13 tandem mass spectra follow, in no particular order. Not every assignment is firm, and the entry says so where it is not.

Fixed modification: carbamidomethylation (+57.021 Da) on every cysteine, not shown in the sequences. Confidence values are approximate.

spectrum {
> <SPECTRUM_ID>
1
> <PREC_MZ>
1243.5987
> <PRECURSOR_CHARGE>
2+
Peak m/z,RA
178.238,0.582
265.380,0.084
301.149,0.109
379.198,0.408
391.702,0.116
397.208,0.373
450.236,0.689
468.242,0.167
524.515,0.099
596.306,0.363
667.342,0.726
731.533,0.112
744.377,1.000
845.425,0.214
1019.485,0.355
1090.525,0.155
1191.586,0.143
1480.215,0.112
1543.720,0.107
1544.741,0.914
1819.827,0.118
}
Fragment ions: 744.377 [y6] | 1544.741 [y14] | 667.342 [b7] | 450.236 [b5-H2O] | 379.198 [b4-H2O] | 397.208 [b4] | 596.306 [b6] | 1019.485 [y9] | 845.425 [y7] | 468.242 [b5] | 1090.525 [y10] | 1191.586 [y11] | 1819.827 [y17] | 301.149 [int. TAQ]
Sequence: [Gln->pyro-Glu]-QLATAQASSTPQQTASSTPEELEK (confidence 0.90)
Protein: Bifunctional glutamate/proline--tRNA ligase-like (LOC113506665, A0A7E5WYG7)
Position in protein: 167-190
Protein's organism: Trichoplusia ni

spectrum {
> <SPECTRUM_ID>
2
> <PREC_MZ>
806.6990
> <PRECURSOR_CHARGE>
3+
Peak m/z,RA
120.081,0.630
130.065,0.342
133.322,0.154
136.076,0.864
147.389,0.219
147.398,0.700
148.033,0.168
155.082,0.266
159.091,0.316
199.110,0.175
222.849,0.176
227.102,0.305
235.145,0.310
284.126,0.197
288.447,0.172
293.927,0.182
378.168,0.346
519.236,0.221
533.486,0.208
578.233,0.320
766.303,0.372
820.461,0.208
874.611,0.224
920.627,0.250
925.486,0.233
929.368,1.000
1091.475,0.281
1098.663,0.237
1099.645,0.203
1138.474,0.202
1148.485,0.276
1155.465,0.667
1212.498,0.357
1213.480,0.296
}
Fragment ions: 929.368 [y7] | 136.076 [Imm-Y] | 1155.465 [y9] | 766.303 [y6] | 1212.498 [y10] | 378.168 [b3] | 578.233 [y9(2+)] | 159.091 [Imm-W] | 235.145 [a2] | 227.102 [int. PE] | 1148.485 [y10-CH4SO] | 155.082 [int. GP] | 284.126 [int. GPE] | 199.110 [int. PE-CO]
Sequence: VYDLETLWSVGPEYDDQM[Oxidation]NK (confidence 0.90)
Protein: Mitochondrial assembly of ribosomal large subunit protein 1 (LOC113501098, A0A7E5WB71)
Position in protein: 195-214
Protein's organism: Trichoplusia ni

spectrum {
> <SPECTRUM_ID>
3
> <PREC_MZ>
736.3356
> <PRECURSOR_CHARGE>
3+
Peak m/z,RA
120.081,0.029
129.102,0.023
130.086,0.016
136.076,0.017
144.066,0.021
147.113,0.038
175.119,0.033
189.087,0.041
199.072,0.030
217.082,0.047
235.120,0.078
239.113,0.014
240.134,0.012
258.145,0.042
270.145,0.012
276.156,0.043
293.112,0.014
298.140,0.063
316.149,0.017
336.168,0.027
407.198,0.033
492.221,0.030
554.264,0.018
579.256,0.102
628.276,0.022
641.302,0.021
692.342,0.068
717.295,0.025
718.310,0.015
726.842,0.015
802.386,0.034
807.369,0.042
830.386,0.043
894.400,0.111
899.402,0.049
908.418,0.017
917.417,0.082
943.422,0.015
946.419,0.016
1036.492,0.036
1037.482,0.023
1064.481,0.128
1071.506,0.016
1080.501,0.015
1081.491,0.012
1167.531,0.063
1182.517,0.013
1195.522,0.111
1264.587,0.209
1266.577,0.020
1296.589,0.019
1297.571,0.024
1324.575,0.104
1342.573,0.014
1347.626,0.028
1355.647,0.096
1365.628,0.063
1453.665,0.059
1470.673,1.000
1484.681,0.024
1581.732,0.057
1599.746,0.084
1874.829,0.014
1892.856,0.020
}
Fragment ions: 1264.587 [y12] | 894.400 [y8] | 579.256 [y5] | 1599.746 [y15] | 692.342 [y6] | 298.140 [b3-H2O] | 1365.628 [y13] | 1167.531 [y11] | 1581.732 [y15-H2O] | 217.082 [b2] | 807.369 [y7] | 189.087 [a2] | 175.119 [y1] | 199.072 [b2-H2O] | 492.221 [y4] | 1347.626 [y13-H2O] | 336.168 [int. PHT] | 1484.681 [y14-H2O] | 1037.482 [y19-H2O(2+)] | 316.149 [b3] | 136.076 [Imm-Y] | 946.419 [y17(2+)] | 943.422 [b8] | 1080.501 [y10] | 1874.829 [y17-NH3]
Sequence: DTVYEPHTPSSVSDLSAMDR (confidence 0.99)
Protein: Valine--tRNA ligase (LOC113491923, A0A7E5V9I1)
Position in protein: 745-764
Protein's organism: Trichoplusia ni

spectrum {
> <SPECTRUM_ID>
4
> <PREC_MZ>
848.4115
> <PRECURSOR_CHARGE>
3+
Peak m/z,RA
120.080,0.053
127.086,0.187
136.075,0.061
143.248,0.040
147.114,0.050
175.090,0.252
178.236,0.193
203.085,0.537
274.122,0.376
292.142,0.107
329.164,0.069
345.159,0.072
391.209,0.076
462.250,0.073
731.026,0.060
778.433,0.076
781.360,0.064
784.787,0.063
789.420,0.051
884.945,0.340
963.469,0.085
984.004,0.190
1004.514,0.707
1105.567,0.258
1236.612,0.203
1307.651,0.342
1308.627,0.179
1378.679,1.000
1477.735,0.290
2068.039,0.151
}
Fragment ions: 1378.679 [y12] | 1004.514 [y8] | 203.085 [b2] | 274.122 [b3] | 1307.651 [y11] | 884.945 [y16(2+)] | 1477.735 [y13] | 1105.567 [y9] | 175.090 [a2] | 1236.612 [y10] | 984.004 [y18(2+)] | 2068.039 [y19] | 292.142 [int. PGH] | 778.433 [y6] | 391.209 [y3-H2O] | 462.250 [int. PGHVA] | 136.075 [Imm-Y]
Sequence: AMAMATPTPGHVAAMTPEQLQAYR (confidence 0.99)

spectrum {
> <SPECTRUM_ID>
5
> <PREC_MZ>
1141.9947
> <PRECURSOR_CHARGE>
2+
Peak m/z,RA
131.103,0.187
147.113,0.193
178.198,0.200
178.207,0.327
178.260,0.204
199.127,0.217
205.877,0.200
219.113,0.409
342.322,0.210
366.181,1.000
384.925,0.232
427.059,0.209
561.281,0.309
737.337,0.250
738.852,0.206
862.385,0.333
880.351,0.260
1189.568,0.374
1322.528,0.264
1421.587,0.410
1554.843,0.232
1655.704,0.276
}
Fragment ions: 366.181 [b3] | 1421.587 [b13] | 219.113 [b2] | 1189.568 [y11] | 862.385 [y7] | 561.281 [y5] | 1655.704 [y15] | 1322.528 [b12] | 880.351 [b7] | 147.113 [y1]
Sequence: AFFMMHDVDGNGVWDADEVK (confidence 0.90)

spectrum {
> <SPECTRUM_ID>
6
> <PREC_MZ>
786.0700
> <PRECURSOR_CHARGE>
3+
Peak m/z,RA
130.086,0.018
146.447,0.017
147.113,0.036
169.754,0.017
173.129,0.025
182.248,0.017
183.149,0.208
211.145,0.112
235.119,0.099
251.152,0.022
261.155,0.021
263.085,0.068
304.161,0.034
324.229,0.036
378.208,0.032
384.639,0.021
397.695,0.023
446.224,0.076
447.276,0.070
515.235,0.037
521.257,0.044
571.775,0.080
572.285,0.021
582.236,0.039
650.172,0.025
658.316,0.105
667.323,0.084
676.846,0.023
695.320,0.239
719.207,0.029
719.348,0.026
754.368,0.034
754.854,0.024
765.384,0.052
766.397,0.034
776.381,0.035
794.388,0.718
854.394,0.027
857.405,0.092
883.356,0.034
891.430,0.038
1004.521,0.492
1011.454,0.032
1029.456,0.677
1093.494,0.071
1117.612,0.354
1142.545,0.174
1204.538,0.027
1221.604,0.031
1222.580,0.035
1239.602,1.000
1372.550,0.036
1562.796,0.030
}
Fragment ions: 1239.602 [y12] | 794.388 [b7] | 1029.456 [y10] | 1004.521 [b9] | 1117.612 [b10] | 695.320 [b6] | 183.149 [int. PL-CO] | 1142.545 [y11] | 211.145 [int. PL] | 658.316 [y6] | 235.119 [int. PH] | 857.405 [y8] | 667.323 [a6] | 571.775 [y11(2+)] | 446.224 [b8(2+)] | 521.257 [y5] | 582.236 [b5] | 891.430 [b8] | 515.235 [y10(2+)] | 147.113 [y1] | 324.229 [int. PLL] | 776.381 [b7-H2O] | 1222.580 [y12-NH3] | 766.397 [a7] | 1011.454 [y10-H2O] | 676.846 [y13(2+)] | 397.695 [b7(2+)] | 251.152 [int. HL] | 130.086 [y1-NH3]
Sequence: DTMPHLVPLLPIGDAQHSSAEK (confidence 0.99)
Protein: Integrator complex subunit 4 (LOC113492844, A0A7E5VDK8)
Position in protein: 583-604
Protein's organism: Trichoplusia ni

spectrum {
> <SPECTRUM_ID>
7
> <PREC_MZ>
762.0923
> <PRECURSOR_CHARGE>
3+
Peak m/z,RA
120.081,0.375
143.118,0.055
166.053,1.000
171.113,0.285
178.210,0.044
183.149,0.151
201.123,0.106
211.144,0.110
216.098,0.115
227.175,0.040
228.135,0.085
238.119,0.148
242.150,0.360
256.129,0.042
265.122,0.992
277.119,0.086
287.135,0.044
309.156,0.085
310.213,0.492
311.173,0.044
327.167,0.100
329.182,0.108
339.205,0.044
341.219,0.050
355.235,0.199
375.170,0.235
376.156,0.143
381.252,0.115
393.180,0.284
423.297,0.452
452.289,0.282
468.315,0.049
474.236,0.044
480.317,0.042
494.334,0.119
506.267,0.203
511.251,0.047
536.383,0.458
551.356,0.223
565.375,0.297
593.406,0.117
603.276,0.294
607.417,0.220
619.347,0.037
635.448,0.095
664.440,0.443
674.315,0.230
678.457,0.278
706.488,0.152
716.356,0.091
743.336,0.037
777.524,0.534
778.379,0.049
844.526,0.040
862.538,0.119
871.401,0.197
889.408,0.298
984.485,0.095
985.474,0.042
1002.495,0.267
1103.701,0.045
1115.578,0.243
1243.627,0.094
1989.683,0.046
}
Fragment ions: 166.053 [y1] | 265.122 [y2] | 777.524 [b8] | 310.213 [int. PIV] | 536.383 [int. PIVLL] | 423.297 [int. PIVL] | 664.440 [b7] | 120.081 [Imm-F] | 242.150 [b3] | 603.276 [int. PGTAFE] | 171.113 [b2] | 393.180 [y3] | 452.289 [b5] | 375.170 [y3-H2O] | 551.356 [b6] | 506.267 [y4] | 355.235 [int. QIL] | 183.149 [int. PI-CO] | 238.119 [int. PGT-H2O] | 376.156 [y3-NH3] | 216.098 [int. SQ] | 381.252 [int. APIV] | 211.144 [int. PI] | 329.182 [y3-CH4SO] | 201.123 [y2-CH4SO] | 327.167 [int. PGTA] | 277.119 [int. FE] | 228.135 [int. QV] | 143.118 [a2] | 341.219 [int. LQV] | 287.135 [int. ASQ] | 339.205 [b4] | 474.236 [int. PGTAF] | 256.129 [int. PGT] | 227.175 [int. LL] | 619.347 [y5]
Sequence: VAAPIVLLPGTAFEASQILQVM[Oxidation] (confidence 0.99)

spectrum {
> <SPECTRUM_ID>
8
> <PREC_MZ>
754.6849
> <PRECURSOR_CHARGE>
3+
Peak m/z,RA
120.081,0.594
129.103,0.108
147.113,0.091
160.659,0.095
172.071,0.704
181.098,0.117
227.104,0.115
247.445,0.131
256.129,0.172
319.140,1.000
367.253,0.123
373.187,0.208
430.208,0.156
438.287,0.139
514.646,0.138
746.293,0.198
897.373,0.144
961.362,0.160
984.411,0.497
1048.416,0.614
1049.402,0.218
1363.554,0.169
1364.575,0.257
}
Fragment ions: 319.140 [b3] | 172.071 [b2] | 1048.416 [y8] | 120.081 [Imm-F] | 984.411 [y8-CH4SO] | 746.293 [y5] | 256.129 [int. GPT] | 1363.554 [y11] | 961.362 [y7] | 897.373 [y7-CH4SO] | 129.103 [y1-H2O] | 147.113 [y1]
Sequence: GNFVGPTILTDVSTNM[Oxidation]ECYK (confidence 0.90)
Protein: Probable methylmalonate-semialdehyde/malonate-semialdehyde dehydrogenase [acylating], mitochondrial (LOC113496236, A0A7E5VSR9)
Position in protein: 384-403
Protein's organism: Trichoplusia ni

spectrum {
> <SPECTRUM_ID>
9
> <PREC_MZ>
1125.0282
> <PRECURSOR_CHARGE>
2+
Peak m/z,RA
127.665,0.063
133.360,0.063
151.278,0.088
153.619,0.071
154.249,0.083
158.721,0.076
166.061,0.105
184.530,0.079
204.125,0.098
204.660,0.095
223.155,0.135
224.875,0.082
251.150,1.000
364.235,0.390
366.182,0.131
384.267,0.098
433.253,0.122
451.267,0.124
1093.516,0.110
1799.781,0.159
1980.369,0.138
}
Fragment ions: 251.150 [b2] | 364.235 [b3] | 223.155 [a2] | 451.267 [b4] | 433.253 [b4-H2O]
Sequence: LHISPSNM[Oxidation]SNQNTQEYLEK (confidence 0.60)

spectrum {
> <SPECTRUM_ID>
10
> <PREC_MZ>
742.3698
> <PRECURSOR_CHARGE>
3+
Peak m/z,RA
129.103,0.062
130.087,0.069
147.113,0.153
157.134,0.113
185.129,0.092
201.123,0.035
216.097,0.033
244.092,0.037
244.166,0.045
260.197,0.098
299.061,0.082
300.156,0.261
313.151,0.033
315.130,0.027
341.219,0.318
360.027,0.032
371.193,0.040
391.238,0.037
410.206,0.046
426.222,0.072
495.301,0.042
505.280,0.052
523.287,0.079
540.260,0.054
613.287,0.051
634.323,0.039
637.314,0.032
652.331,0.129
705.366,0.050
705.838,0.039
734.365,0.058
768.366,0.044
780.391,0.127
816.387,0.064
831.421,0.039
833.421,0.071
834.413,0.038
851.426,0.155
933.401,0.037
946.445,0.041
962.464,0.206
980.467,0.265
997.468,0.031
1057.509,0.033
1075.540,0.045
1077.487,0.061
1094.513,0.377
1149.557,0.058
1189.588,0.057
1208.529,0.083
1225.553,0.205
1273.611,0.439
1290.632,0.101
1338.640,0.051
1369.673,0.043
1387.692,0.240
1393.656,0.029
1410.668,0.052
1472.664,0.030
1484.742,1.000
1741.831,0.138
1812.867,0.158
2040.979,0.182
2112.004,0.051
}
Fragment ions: 1273.611 [y12] | 341.219 [y3] | 300.156 [b3] | 2040.979 [y19] | 1812.867 [y17] | 147.113 [y1] | 1741.831 [y16] | 157.134 [a2] | 185.129 [b2] | 130.087 [y1-NH3] | 129.103 [y1-H2O] | 1410.668 [y13] | 2112.004 [y20] | 410.206 [int. SQPP] | 244.166 [y2] | 946.445 [y9] | 371.193 [int. ADLA] | 831.421 [y8] | 705.838 [y13(2+)] | 313.151 [int. SQP] | 637.314 [y12(2+)]
Sequence: LADLAMSLHPMVDSSTSQPPK (confidence 0.98)
Protein: Uncharacterized protein LOC113506959 (LOC113506959, A0A7E5WZF2)
Position in protein: 26-46
Protein's organism: Trichoplusia ni

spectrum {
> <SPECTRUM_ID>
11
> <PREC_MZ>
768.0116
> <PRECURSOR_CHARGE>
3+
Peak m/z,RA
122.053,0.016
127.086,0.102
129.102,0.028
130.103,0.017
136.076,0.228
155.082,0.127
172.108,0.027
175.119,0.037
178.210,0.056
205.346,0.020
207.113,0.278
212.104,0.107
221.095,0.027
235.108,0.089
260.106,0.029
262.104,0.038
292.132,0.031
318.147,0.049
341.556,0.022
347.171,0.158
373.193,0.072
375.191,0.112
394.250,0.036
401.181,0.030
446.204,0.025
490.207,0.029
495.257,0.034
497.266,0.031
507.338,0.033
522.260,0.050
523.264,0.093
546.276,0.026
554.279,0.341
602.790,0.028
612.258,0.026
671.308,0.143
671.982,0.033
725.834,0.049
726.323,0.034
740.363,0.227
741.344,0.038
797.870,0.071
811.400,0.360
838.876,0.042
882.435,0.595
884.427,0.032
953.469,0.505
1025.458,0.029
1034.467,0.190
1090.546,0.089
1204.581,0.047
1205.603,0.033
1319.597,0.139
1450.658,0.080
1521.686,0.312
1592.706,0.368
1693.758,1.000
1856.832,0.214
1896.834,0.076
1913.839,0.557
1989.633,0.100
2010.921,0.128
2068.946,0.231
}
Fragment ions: 1693.758 [y17] | 882.435 [y9] | 1913.839 [y19] | 953.469 [y10] | 1592.706 [y16] | 811.400 [y8] | 554.279 [y6] | 1521.686 [y15] | 207.113 [a2] | 136.076 [Imm-Y] | 740.363 [y7] | 1856.832 [y18] | 1034.467 [y21(2+)] | 1319.597 [y13] | 2010.921 [y20] | 155.082 [int. GP] | 212.104 [int. GPG] | 127.086 [int. GP-CO] | 235.108 [b2] | 1090.546 [y11] | 1450.658 [y14] | 1896.834 [y19-NH3] | 725.834 [y14(2+)] | 318.147 [int. YGP] | 1204.581 [y12] | 838.876 [y17-NH3(2+)] | 175.119 [y1] | 497.266 [y5] | 292.132 [b3] | 1025.458 [y21-H2O(2+)] | 602.790 [y12(2+)] | 221.095 [int. YG] | 446.204 [b5]
Sequence: AYGPGYTAAMDNHAAAWGGGHAR (confidence 0.99)
Protein: Aminopeptidase W07G4.4 (LOC113506144, A0A7E5WVD4)
Position in protein: 384-406
Protein's organism: Trichoplusia ni

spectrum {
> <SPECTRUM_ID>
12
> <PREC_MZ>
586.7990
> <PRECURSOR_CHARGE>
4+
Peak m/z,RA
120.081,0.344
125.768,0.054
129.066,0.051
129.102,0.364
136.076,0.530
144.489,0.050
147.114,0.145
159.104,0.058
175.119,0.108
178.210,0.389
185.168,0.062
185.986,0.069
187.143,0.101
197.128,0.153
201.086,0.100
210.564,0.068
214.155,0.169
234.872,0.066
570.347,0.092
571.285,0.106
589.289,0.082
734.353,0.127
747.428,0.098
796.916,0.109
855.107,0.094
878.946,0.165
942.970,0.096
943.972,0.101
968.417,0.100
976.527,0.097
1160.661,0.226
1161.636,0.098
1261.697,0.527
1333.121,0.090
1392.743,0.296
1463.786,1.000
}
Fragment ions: 1463.786 [y13] | 136.076 [Imm-Y] | 1261.697 [y11] | 129.102 [y1-H2O] | 120.081 [Imm-F] | 1392.743 [y12] | 1160.661 [y10] | 214.155 [a2] | 147.114 [y1] | 734.353 [b6-H2O] | 796.916 [y14(2+)] | 571.285 [b5-H2O] | 201.086 [int. AE] | 747.428 [y6] | 942.970 [y16(2+)]
Sequence: QIFAEYEAMTGKDIEETIKK (confidence 0.90)
Protein: Annexin (LOC113499683, A0A7E5W5V9)
Position in protein: 214-233
Protein's organism: Trichoplusia ni

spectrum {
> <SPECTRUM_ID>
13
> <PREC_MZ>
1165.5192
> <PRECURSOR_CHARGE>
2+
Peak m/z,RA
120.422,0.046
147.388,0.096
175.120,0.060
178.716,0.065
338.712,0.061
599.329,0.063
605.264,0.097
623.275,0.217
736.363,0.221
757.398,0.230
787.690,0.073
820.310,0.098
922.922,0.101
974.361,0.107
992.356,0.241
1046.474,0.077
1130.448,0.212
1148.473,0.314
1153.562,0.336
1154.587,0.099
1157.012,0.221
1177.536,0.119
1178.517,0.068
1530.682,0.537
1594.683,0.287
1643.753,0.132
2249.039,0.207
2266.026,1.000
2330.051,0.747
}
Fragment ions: 2330.051 [precursor] | 1530.682 [y16-CH4SO] | 1594.683 [y16] | 757.398 [y7] | 1157.012 [precursor-NH3(2+)] | 736.363 [b6] | 623.275 [b5] | 922.922 [y18(2+)] | 605.264 [b5-H2O] | 1046.474 [y10] | 599.329 [y5] | 175.120 [y1]
Sequence: ENLEHLGGM[Oxidation]SEASSDGTTHSVR (confidence 0.90)

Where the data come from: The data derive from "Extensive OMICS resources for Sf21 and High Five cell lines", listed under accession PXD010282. The study covers Spodoptera frugiperda and Trichoplusia ni. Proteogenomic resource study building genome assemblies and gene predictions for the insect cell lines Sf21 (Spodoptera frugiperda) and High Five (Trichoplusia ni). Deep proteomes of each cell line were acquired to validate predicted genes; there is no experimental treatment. The peptides come from proteins digested with trypsin. The peak lists were processed by MaxQuant, which moves fragments of known charge to their 1+ m/z.